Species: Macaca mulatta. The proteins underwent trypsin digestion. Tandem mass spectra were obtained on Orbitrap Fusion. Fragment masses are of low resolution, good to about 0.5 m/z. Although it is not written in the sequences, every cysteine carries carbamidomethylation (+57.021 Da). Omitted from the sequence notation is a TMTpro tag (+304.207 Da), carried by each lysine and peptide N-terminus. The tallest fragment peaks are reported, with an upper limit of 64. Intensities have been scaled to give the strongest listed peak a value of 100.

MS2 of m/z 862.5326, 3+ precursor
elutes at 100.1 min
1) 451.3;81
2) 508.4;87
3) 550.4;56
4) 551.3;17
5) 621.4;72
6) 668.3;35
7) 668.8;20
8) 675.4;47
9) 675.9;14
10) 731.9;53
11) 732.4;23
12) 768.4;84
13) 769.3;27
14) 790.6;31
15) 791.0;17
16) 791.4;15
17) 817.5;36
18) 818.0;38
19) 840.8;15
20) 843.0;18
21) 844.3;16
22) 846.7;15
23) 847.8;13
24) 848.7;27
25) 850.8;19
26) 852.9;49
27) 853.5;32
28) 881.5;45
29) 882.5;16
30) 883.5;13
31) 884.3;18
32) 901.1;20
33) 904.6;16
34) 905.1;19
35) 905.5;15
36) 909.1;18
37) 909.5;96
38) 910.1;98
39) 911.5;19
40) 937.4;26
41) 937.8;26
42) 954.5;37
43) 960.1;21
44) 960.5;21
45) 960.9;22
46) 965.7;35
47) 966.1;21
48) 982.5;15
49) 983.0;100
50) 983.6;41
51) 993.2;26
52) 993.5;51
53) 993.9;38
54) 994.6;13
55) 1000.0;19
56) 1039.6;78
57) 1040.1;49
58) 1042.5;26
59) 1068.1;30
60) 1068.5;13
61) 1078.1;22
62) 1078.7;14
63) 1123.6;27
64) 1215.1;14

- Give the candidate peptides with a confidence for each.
  KELELQIGNALFIGK (0.99)

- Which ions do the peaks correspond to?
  {"y1+": 451.3, "y2+": 508.4, "y3+": 621.4, "b6++": 675.4, "b7++": 731.9, "y4+": 768.4, "y4+ iso1": 769.3, "b9++": 817.5, "b10++": 852.9, "y5+": 881.5, "y5+ iso1": 882.5, "b11++": 909.5, "b12++": 983.0, "b13++": 1039.6, "b14++": 1068.1, "y8+": 1123.6}

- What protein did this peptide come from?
  Alpha-1-antitrypsin (SERPINA7, F7DIN9), residues 124 to 138 (other genes whose proteins hold it: 1).

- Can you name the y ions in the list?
  y1, y2, y3, y4, y5 and y8.

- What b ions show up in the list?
  b6, b7, b9, b10, b11, b12, b13 and b14.